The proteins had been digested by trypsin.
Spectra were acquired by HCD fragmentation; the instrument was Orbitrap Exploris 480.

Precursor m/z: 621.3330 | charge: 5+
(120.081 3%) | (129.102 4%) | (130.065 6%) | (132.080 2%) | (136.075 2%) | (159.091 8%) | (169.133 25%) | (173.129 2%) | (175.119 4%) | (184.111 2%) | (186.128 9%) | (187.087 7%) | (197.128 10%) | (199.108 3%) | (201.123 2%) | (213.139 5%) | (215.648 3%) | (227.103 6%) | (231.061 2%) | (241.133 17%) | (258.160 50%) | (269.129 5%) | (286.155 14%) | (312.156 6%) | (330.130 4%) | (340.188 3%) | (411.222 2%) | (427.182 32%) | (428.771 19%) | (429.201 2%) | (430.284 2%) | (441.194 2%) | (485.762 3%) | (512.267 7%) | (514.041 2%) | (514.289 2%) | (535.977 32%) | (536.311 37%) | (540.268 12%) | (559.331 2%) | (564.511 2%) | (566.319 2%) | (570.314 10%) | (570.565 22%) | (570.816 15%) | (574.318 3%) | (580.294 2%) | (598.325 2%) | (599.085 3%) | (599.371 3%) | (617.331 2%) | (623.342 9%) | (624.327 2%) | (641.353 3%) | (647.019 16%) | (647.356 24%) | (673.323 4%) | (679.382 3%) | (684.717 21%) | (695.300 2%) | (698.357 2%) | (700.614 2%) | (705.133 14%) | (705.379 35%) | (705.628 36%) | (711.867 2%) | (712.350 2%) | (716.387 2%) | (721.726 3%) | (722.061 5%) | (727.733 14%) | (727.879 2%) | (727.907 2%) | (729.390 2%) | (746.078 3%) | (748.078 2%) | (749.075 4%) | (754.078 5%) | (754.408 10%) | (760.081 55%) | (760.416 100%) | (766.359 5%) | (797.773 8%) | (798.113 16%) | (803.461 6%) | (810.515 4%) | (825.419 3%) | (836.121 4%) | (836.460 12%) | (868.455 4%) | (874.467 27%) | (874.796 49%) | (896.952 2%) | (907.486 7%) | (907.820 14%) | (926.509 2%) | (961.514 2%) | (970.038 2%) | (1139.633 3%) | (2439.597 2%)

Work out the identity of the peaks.
y1+ +R 175.119, y3+ +RV 430.284, y3++ 215.648, y4+ +E 559.331, y7++ +LAL 428.771, y10++ +IID 599.371, y13++ +HRD 803.461, y13+++ 535.977, y14+++ +D 574.318, y15+++ +F 623.342, y16++ +A 970.038, y16+++ 647.019, y17+++ +L 684.717, y18+++ +E 727.733, y19++ +P 1139.633, y19+++ 760.081, y20+++ +L 797.773, y21+++ +D 836.121, y22+++ +D 874.467, y23+++ +V 907.486, b2+ +WV 286.155, b7+ 825.419, y16-NH3++ 961.514, a2+ 258.160, PVD internal 312.156, VDD internal 330.130, LPE internal 340.188, VPVD internal 411.222, PVDD internal 427.182, PVDDL internal 540.268, PELAFD internal 673.323, imm. F 120.081, imm. W 159.091, y13+++ isotope 536.311, y16+++ isotope 647.356, y19+++ isotope 760.416, y20+++ isotope 798.113, y22+++ isotope 874.796, y23+++ isotope 907.820

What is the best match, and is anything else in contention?
WVPVDDLPELAFDHRDIIDLALERVR - very strong

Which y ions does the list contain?
y1, y3, y4, y7, y10, y13, y14, y15, y16, y17, y18, y19, y20, y21, y22 and y23.

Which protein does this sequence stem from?
NUDIX hydrolase (Amuc_0278, B2UMR4), residues 133 to 158.

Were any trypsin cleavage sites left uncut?
Uncut after R15 and R24; total 2.